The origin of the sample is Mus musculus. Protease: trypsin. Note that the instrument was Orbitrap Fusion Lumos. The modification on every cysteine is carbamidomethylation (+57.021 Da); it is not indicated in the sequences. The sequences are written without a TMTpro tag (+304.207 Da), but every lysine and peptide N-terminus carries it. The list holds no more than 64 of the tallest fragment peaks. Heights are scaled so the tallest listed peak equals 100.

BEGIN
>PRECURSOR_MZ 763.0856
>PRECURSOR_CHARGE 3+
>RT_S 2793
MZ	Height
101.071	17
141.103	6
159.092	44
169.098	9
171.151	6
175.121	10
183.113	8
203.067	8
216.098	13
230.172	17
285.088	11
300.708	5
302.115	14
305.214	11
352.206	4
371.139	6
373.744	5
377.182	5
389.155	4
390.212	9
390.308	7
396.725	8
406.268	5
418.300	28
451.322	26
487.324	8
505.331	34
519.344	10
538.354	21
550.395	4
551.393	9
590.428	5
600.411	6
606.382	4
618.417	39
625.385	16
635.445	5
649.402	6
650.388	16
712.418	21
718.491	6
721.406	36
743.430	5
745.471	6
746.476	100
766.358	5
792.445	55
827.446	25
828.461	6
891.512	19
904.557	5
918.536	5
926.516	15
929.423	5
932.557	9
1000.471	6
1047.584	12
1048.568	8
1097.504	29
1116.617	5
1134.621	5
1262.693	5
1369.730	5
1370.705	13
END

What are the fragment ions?
451.322 y1 +K | 538.354 y2 +S | 625.385 y3 +S | 712.418 y4 +S | 827.446 y5 +D | 926.516 y6 +V | 418.300 b1 +I | 505.331 b2 +S | 618.417 b3 +L | 746.476 b4 +Q | 932.557 b5 +W | 1047.584 b6 +D | 1134.621 b7 +S | 487.324 b2-H2O | 600.411 b3-H2O | 390.308 a1 | 590.428 a3 | 904.557 a5 | 203.067 int. DS | 216.098 int. SQ | 302.115 int. WD | 101.071 Q immonium | 159.092 W immonium | 305.214 intact tag

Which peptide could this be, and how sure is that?
ISLQWDSQVVDSSSK
Posterior probability: 0.99
Not ruled out: none

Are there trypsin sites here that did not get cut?
The peptide contains none.

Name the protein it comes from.
GPI-anchor transamidase (Pigk, Q9CXY9), residues 317 to 331.

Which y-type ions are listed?
y1, y2, y3, y4, y5 and y6.